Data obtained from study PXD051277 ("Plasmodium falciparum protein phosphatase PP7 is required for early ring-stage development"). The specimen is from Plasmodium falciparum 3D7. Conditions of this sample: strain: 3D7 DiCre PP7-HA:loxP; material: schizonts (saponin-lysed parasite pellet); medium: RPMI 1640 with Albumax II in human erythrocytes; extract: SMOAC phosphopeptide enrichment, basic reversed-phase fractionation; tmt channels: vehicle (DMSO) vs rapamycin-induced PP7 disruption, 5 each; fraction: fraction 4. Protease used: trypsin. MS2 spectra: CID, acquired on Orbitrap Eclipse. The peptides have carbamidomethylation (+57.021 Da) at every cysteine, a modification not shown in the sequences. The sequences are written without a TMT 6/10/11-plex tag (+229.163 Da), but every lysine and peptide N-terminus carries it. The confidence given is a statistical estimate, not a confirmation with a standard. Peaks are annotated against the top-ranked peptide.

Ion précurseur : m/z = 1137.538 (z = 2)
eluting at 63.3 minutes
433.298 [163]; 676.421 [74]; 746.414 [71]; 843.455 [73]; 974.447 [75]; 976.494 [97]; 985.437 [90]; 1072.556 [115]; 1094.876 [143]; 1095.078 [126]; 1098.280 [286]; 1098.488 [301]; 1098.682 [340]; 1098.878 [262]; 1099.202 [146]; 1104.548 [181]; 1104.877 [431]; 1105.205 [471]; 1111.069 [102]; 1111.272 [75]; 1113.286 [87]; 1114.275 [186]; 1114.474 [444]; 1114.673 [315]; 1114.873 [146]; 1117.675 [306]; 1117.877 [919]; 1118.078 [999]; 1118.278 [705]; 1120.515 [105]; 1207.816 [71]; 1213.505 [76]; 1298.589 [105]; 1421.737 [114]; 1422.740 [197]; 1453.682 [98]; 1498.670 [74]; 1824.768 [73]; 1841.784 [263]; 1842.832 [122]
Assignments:
433.298,y2
976.494,y7
1453.682,y11
1298.589,b9
1498.670,b11
1841.784,b14
1824.768,b14-NH3
Proposed peptide: SDNFQSFNEAENNDGK
P(correct): 90%
PTMs: only the fixed ones | Elemental formula: C90[13C]8H146N24[15N]2O36 | Share of listed intensity explained: 10% | Species: Plasmodium falciparum | Measured neutral mass: 2273.061 Da | Residues whose order the peaks leave open: S1-Q5, S6-E9, A10-E11, N12-D14, G15-K16